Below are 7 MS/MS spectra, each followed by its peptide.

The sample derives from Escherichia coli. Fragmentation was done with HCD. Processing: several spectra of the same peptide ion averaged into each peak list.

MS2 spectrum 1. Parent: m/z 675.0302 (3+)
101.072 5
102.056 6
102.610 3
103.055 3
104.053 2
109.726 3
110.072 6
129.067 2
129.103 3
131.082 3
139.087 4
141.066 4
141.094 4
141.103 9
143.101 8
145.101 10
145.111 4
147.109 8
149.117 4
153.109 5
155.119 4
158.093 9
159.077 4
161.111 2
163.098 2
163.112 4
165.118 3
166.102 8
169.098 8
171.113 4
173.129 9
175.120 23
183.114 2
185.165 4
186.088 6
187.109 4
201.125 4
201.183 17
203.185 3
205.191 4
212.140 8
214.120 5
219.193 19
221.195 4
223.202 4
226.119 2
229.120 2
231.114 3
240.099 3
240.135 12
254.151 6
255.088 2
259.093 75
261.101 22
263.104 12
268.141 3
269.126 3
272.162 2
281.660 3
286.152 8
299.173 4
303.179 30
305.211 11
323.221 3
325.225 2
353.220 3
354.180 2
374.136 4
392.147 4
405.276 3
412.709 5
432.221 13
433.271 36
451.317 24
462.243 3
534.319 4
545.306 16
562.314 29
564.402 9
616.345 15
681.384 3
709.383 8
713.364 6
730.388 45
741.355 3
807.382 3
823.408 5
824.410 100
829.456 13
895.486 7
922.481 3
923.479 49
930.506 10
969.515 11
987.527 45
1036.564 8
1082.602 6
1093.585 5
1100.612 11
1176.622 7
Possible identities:
* [+304.2054]-QEFDVIGTVNALEQR: 99%
Molecular formula: C81[13C]7H143N24[15N]O29
Theoretical neutral mass: 2022.0689 Da
Protein match: 4-hydroxy-3-methylbut-2-en-1-yl diphosphate synthase (flavodoxin) (ispG, P62620)
Position in protein: 276-290
Assigned peaks:
824.410 → b4
923.479 → b5
987.527 → y9
730.388 → y6
433.271 → b1
303.179 → y2
562.314 → b2
175.120 → y1
545.306 → y4
616.345 → y5
829.456 → y7
432.221 → y3
263.104 → int FD
969.515 → y9-H2O
305.211 → tag ion
1100.612 → y10
930.506 → y8
173.129 → int TV-CO
158.093 → y1-NH3
1036.564 → b6
286.152 → y2-NH3
709.383 → b3
895.486 → a5
1176.622 → b8-H2O
102.056 → imm E
254.151 → int IGT-H2O
1082.602 → y10-H2O
713.364 → y6-NH3
186.088 → int NA
101.072 → imm Q
214.120 → int VN
1093.585 → b7
159.077 → int GT
374.136 → int EFD-H2O
141.066 → int GT-H2O
299.173 → int NAL
392.147 → int EFD
534.319 → a2
201.125 → int TV
171.113 → int IG
405.276 → a1
681.384 → a3
131.082 → int GT-CO
807.382 → b4-NH3
272.162 → int IGT
183.114 → int TV-H2O

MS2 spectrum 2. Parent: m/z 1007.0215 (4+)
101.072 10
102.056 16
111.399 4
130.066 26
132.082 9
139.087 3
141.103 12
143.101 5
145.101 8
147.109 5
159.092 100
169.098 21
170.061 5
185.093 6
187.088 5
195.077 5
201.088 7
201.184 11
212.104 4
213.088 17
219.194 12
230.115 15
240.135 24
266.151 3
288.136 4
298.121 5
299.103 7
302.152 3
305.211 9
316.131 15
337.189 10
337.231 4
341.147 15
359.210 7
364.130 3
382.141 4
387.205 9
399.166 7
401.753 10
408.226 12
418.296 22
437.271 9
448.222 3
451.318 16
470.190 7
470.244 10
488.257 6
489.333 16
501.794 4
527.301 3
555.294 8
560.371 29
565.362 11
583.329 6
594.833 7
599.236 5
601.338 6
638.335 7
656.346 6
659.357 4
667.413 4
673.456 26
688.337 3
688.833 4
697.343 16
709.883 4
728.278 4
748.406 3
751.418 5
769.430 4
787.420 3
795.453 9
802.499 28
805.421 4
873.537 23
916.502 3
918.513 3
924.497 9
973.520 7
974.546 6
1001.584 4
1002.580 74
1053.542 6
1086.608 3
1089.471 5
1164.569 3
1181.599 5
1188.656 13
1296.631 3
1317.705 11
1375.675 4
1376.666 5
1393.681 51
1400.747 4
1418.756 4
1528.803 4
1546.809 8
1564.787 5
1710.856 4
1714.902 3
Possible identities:
* [+304.2054]-LAAIEAEWETQPAPAAFTLFGIPDQEEETNK[+304.2054]: 99%
Molecular formula: C168[13C]14H278N42[15N]2O58
Theoretical neutral mass: 4024.0567 Da
Protein match: Cytochrome bd-I ubiquinol oxidase subunit 1 (cydA, P0ABJ9)
Position in protein: 253-283
Assigned peaks:
159.092 → imm W
1002.580 → b7
1393.681 → y9
560.371 → b3
802.499 → b5
673.456 → b4
240.135 → int APA
873.537 → b6
418.296 → b1
169.098 → int PA
213.088 → int PD
489.333 → b2
697.343 → y9++
102.056 → imm E
451.318 → y1
341.147 → int PDQ
230.115 → int TQ
316.131 → int EW
1188.656 → b8
141.103 → int PA-CO
408.226 → int PAPAA
565.362 → y2
1317.705 → b9
337.189 → int PAPA
101.072 → imm Q
924.497 → y5
795.453 → y4
305.211 → tag ion
387.205 → int PAAF
1546.809 → b11
555.294 → int PAPAAF
201.088 → int EA
470.190 → int PDQE
601.338 → int PAAFTL
185.093 → int PD-CO
488.257 → int PAAFT
1053.542 → y6
1181.599 → y7
298.121 → int EW-H2O
1376.666 → y9-H2O M+1
599.236 → int PDQEE
1710.856 → y12
688.833 → y9-NH3++
1418.756 → b10
288.136 → int EW-CO
1528.803 → b11-H2O
728.278 → int PDQEEE
212.104 → int TQ-H2O
1375.675 → y9-H2O
1400.747 → b10-H2O
1296.631 → y8
266.151 → int PAP
1164.569 → y7-NH3
1714.902 → b13
688.337 → y9-H2O++

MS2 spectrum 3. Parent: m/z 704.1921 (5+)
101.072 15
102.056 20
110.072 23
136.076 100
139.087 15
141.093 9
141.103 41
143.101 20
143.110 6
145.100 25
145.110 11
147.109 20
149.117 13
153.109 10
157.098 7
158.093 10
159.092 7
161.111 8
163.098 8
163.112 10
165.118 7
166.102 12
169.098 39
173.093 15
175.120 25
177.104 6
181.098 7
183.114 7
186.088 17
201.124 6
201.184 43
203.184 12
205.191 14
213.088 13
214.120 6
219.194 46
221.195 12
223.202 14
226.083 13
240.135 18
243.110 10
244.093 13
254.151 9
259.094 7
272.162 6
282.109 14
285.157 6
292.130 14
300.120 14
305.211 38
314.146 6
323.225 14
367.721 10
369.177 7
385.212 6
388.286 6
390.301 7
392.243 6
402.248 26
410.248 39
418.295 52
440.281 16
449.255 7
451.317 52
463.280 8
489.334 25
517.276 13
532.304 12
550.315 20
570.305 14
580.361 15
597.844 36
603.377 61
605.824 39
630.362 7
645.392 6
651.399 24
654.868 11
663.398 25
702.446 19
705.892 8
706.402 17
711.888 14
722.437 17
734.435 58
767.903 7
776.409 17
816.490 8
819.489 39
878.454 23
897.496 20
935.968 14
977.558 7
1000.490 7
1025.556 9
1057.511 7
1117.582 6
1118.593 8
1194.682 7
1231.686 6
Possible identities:
* [+304.2054]-SASLAYQNAVTAVSEGK[+304.2054]PDSIPAAEK[+304.2054]: 99%
Molecular formula: C133[13C]21H254N39[15N]3O50
Theoretical neutral mass: 3515.9240 Da
Protein match: Ancillary SecYEG translocon subunit (yfgM, P76576)
Position in protein: 52-77
Assigned peaks:
136.076 → imm Y
734.435 → b5
451.317 → y1
410.248 → y5++
819.489 → y5
305.211 → tag ion
663.398 → b4
651.399 → y3
550.315 → b3
897.496 → b6
102.056 → imm E
240.135 → int PAA
706.402 → int SEGK[+304.2054]
722.437 → y4
580.361 → y2
101.072 → imm Q
300.120 → int PDS
282.109 → int PDS-H2O
532.304 → b3-H2O
1025.556 → b7
254.151 → int ASL-H2O
463.280 → b2
369.177 → int PAAE
392.243 → b1
645.392 → b4-H2O
285.157 → int NAV
314.146 → int QNA
1231.686 → y9
272.162 → int ASL

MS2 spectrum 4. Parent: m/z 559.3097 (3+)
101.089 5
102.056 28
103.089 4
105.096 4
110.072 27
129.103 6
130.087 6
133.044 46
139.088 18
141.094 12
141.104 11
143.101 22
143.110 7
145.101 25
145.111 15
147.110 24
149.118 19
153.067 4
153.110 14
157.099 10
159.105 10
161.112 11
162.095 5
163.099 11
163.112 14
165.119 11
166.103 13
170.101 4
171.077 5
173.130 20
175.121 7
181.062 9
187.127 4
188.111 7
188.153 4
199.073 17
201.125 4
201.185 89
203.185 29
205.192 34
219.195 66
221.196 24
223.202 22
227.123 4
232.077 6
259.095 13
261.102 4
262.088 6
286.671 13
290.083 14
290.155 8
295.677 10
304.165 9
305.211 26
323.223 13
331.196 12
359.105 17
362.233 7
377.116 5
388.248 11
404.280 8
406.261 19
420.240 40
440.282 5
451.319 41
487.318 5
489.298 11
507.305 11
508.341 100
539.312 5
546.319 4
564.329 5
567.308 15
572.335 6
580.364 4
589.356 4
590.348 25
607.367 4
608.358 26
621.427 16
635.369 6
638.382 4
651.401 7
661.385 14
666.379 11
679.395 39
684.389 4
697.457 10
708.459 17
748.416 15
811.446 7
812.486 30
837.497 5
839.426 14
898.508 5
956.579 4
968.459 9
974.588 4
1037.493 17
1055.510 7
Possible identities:
* [+304.2054]-TTTAC[+57.0215]ESLGK[+304.2054]: 99%
Molecular formula: C56[13C]14H122N18[15N]2O24S
Theoretical neutral mass: 1674.9072 Da
Protein match: Undecaprenyl-phosphate 4-deoxy-4-formamido-L-arabinose transferase (arnC, P77757)
Position in protein: 30-39
Assigned peaks:
508.341 → y2
133.044 → imm C(cam)
451.319 → y1
679.395 → b4
102.056 → imm E
608.358 → b3
305.211 → tag ion
590.348 → b3-H2O
406.261 → b1
708.459 → y4
1037.493 → b7-H2O
359.105 → int C[+57.0215]ES-H2O
621.427 → y3
661.385 → b4-H2O
839.426 → b5
489.298 → b2-H2O
507.305 → b2
968.459 → b6
651.401 → a4
1055.510 → b7
377.116 → int C[+57.0215]ES
837.497 → y5
580.364 → a3

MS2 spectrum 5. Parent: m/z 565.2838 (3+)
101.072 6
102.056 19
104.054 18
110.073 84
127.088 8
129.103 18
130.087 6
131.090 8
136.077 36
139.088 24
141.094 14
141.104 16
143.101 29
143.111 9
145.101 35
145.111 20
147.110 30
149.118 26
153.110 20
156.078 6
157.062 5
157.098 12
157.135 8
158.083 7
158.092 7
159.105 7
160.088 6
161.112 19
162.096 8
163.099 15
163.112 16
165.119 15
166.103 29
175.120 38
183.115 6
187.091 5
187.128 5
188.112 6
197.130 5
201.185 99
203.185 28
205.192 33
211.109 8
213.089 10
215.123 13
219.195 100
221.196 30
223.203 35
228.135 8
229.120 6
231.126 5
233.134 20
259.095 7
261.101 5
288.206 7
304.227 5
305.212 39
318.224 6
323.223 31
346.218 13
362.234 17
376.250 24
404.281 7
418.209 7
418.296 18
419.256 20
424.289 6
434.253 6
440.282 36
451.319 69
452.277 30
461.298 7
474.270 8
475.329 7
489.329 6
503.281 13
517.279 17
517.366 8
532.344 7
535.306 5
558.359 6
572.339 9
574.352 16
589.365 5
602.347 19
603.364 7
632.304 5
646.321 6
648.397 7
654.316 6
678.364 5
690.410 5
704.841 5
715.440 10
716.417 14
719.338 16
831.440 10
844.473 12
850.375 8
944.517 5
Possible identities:
* [+304.2054]-Q[-17.0265]SVLEMSDVNER: 90%
Molecular formula: C63[13C]7H116N19[15N]O26S
Theoretical neutral mass: 1692.8296 Da
Protein match: Lon protease (lon, P0A9M0)
Position in protein: 181-192
Assigned peaks:
305.212 → tag ion
175.120 → y1
102.056 → imm E
602.347 → b3
104.054 → imm M
517.279 → y4
719.338 → y6
574.352 → a3
503.281 → b2
844.473 → b5
715.440 → b4
850.375 → y7
158.092 → y1-NH3
418.209 → y3
632.304 → y5

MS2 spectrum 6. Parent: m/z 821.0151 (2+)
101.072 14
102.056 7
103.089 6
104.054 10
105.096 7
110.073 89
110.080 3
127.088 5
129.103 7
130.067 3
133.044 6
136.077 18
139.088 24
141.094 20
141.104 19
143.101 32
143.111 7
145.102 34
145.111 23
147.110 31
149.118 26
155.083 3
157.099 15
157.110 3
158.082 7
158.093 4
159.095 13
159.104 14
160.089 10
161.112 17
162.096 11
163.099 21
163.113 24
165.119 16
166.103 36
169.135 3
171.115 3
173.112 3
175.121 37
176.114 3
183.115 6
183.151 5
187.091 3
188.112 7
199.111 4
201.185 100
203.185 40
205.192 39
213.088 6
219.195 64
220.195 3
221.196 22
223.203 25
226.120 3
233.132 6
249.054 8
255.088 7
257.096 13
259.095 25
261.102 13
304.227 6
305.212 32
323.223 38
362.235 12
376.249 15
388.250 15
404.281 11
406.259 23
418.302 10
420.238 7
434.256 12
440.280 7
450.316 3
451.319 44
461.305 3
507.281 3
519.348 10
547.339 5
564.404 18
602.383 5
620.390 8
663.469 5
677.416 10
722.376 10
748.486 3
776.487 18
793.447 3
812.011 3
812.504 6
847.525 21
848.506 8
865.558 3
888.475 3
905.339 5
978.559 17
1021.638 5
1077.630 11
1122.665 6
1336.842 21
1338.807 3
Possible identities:
* [+304.2054]-TLTGVAMVLK[+304.2054]: 99%
Molecular formula: C60[13C]14H133N17[15N]2O19S
Theoretical neutral mass: 1640.0156 Da
Protein match: Probable lipoprotein YiaD (yiaD, P37665)
Position in protein: 130-139
Assigned peaks:
451.319 → y1
305.212 → tag ion
406.259 → b1
847.525 → b6
776.487 → b5
564.404 → y2
978.559 → b7
1077.630 → b8
519.348 → b2
104.054 → imm M
677.416 → b4
620.390 → b3
848.506 → y5-NH3
812.504 → parent-NH3++
1122.665 → y8
602.383 → b3-H2O
663.469 → y3
1021.638 → y7
812.011 → parent-H2O++
865.558 → y5
748.486 → a5

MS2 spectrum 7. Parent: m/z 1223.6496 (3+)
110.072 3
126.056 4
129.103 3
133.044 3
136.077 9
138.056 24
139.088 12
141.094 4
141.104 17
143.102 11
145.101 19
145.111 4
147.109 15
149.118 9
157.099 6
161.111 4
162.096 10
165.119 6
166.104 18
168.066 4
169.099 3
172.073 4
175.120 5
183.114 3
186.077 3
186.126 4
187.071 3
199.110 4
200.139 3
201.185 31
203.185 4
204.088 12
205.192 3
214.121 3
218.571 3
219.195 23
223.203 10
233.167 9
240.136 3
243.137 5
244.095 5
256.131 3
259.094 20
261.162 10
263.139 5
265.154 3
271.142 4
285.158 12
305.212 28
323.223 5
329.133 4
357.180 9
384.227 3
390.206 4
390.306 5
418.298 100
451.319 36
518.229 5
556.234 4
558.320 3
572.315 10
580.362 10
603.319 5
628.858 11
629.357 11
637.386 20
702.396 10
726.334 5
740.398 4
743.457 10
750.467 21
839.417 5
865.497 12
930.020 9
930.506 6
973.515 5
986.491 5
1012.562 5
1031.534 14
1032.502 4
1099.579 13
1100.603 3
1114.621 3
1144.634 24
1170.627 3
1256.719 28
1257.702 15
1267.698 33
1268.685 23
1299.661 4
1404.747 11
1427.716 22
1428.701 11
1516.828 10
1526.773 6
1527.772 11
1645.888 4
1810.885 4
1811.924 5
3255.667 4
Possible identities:
* [+304.2054]-LPLDDN[+0.9840]GILFIENVGNLVC[+57.0215]PASFDLGEK[+304.2054]: 99%
Molecular formula: C151[13C]14H262N38[15N]2O51S
Theoretical neutral mass: 3667.9269 Da
Protein match: Hydrogenase maturation factor HypB (hypB, P0AAN3)
Position in protein: 180-207
Assigned peaks:
418.298 → b1
451.319 → y1
1267.698 → y9
305.212 → tag ion
1256.719 → b9
1268.685 → y9 M+1
1427.716 → y10
750.467 → y4
637.386 → y3
1257.702 → b9 M+1
1099.579 → y7
285.158 → int GNL
865.497 → y5
1428.701 → y10 M+1
1516.828 → b11
743.457 → b4
580.362 → y2
357.180 → int IEN
1526.773 → y11
518.229 → int PASFD
390.306 → a1
1012.562 → y6
973.515 → b6
329.133 → int C[+57.0215]PA
1645.888 → b12
1810.885 → y14
271.142 → int NVG
390.206 → int FIE
256.131 → int PAS
1170.627 → y8
133.044 → imm C(cam)
384.227 → int VGNL